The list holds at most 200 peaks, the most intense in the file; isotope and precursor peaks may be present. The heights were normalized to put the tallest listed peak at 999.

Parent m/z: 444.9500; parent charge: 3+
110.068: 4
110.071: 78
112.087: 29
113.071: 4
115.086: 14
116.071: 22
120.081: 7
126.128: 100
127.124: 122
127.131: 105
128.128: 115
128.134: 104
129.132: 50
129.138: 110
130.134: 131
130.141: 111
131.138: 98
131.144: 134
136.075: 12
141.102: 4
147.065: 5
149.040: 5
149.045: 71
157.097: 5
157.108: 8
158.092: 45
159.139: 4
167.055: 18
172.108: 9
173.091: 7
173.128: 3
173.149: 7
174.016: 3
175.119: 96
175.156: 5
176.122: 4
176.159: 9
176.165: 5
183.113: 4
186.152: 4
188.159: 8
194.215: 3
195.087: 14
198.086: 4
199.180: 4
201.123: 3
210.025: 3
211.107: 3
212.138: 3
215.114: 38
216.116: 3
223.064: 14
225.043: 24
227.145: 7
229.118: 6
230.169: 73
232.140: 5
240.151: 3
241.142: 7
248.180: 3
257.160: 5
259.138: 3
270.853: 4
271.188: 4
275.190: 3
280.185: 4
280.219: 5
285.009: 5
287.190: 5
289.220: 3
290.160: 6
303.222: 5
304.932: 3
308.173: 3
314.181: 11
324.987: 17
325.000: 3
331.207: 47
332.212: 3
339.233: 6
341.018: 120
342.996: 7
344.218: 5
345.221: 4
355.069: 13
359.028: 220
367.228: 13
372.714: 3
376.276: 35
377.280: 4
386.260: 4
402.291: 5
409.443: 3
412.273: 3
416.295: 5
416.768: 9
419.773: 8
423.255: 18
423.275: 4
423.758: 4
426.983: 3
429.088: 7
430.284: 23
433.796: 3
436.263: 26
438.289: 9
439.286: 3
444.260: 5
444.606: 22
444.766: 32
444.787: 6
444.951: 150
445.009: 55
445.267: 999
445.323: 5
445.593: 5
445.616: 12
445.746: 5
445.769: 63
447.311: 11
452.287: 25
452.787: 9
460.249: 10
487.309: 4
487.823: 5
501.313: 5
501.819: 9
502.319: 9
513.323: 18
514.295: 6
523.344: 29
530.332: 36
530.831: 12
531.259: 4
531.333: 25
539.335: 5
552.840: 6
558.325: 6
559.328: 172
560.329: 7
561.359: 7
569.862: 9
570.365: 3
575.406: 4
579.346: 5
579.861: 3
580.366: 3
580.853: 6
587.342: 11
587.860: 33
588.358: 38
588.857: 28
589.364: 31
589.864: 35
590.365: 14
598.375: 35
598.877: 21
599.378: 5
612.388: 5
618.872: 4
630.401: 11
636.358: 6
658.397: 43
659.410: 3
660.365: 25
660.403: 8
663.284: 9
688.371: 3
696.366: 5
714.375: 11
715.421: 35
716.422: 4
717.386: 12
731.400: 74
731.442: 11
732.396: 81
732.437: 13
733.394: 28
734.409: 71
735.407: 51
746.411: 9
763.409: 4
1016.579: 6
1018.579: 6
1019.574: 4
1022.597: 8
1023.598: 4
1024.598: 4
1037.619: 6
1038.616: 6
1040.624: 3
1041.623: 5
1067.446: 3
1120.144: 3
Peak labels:
ion	m/z
y1	175.119
y3	331.207
y5	501.313
y8	746.411
b4++	416.768
b5++	452.287
b6++	501.819
b7++	530.332
b8++	579.861
y1-H2O	157.108
y1-NH3	158.092
y2-NH3	257.160
y3-NH3	314.181
prec+++	444.951
imm(R-NH3)	112.087
whole tag	230.169
reporter	126.128
reporter	127.124
reporter	127.131
reporter	128.128
reporter	128.134
reporter	129.132
reporter	129.138
reporter	130.134
reporter	130.141
reporter	131.138
reporter	131.144
y1 13C	176.122
y3 13C	332.212
b5++ 13C	452.787
b6++ 13C	502.319
b7++ 13C	530.831
b8++ 13C	580.366
Suggested sequence: (+229.16)-K(+229.16)GSTAVGVR
Assignment confidence: strong
Close rivals: nothing close
Modified residues: a TMT 6/10/11-plex tag on the N-terminus and a TMT 6/10/11-plex tag on K1; Formula: C52[13C]8H107N15[15N]2O16; Precursor error: -0.7 ppm; Share of listed intensity explained: 34%; From protein: Proteasome subunit alpha type-7 (Psma7, Q9Z2U0); Order not fixed by the main ion series: G2-T4

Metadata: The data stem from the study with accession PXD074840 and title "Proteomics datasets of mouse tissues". Sample origin: Mus musculus. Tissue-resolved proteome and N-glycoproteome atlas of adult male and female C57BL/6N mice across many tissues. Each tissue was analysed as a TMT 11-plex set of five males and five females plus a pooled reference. Sample conditions: strain: C57BL/6N; sex: male and female mixed in TMT set. Protease: trypsin. Recorded with HCD fragmentation (instrument: Orbitrap Exploris 240).